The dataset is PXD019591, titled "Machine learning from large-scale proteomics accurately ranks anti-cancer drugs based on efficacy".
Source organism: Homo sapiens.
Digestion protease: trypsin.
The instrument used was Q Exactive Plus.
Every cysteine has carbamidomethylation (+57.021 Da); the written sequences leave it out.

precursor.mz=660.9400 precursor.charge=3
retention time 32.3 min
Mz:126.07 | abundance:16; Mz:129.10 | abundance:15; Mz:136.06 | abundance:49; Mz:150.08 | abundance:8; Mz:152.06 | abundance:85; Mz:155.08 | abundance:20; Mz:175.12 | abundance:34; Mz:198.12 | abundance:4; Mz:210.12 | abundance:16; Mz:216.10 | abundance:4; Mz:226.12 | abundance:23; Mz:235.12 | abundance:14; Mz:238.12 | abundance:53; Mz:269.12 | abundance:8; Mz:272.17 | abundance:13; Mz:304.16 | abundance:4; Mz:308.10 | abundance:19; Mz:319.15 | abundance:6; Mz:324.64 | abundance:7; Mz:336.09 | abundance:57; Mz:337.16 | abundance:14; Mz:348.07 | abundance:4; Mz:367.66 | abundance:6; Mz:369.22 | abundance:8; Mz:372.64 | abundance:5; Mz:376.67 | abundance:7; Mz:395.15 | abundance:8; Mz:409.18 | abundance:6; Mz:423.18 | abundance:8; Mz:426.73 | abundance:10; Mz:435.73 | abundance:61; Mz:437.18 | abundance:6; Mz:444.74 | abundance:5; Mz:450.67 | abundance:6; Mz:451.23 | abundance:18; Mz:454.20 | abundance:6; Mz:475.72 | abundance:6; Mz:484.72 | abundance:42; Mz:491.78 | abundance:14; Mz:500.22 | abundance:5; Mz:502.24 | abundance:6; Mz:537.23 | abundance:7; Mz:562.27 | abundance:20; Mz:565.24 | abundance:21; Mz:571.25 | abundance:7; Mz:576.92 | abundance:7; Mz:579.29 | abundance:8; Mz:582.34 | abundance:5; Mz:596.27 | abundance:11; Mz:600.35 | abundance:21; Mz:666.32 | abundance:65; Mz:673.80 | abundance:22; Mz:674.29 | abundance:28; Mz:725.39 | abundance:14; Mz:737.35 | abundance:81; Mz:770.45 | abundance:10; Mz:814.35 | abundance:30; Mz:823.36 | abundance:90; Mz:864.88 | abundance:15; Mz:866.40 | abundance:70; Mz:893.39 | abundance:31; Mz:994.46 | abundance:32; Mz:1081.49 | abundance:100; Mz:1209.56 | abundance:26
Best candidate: PGT[+79.9663]PSDHQSQEASQFER (confidence 98%)
Modifications: phosphorylation on T3
Monoisotopic mass: 1979.8011 Da
Species: Homo sapiens
Measured neutral mass: 1979.798 Da
Annotation: y9 1081.49; y14^2 823.36; y6 737.35; y7 866.40; y5 666.32; b3 336.09; b3-98 238.12; y1 175.12; y8 994.46; y16-98^2 893.39; y14-18^2 814.35; b7-98 674.29; y10 1209.56; y3^2 226.12; y11^2 673.80; b2 155.08; a3 308.10; y3 451.23; y15-98^2 864.88; y10-18^2 596.27; y4 579.29; b6-98 537.23; int PSDH 437.18; b8^2 450.67; int QS 216.10; y2 304.16